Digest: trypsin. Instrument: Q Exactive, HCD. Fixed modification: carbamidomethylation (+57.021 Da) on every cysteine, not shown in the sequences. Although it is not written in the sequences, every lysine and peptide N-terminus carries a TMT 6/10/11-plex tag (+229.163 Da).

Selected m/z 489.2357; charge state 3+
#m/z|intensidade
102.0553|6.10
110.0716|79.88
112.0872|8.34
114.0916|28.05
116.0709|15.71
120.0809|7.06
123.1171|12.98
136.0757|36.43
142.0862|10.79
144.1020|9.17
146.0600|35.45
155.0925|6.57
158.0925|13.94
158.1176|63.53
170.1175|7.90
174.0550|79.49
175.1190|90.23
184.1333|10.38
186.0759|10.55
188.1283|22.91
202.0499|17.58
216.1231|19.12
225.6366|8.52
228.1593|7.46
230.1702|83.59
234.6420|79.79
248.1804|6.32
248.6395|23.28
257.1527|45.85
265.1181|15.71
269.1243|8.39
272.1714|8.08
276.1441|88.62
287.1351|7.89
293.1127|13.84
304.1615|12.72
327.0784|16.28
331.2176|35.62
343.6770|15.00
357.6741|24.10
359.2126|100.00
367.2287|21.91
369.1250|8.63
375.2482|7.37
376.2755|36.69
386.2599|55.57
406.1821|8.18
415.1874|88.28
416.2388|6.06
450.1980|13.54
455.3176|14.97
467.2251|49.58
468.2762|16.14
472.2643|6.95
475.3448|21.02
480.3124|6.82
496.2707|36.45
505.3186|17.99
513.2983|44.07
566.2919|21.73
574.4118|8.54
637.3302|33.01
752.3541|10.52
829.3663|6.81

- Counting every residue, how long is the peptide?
  9 amino acid residues.

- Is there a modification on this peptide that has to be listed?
  Yes, namely dioxidation on W3.

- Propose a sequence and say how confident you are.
  EHW[Dioxidation]DAVYER
Conf.: probable
Close rivals: none found

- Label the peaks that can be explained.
  102.0553: imm E, 110.0716: imm H, 112.0872: imm R-17, 136.0757: imm Y, 158.0925: y1-17, 175.1190: y1, 230.1702: intact tag, 248.6395: b2(2+), 265.1181: internal YE-28, 287.1351: y2-17, 293.1127: internal YE, 304.1615: y2, 331.2176: a1, 357.6741: b3(2+), 359.2126: b1, 406.1821: b4-18(2+), 415.1874: b4(2+), 450.1980: y3-17, 467.2251: y3, 468.2762: a2, 496.2707: b2, 566.2919: y4, 637.3302: y5, 752.3541: y6, 829.3663: b4

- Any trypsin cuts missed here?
  It has none.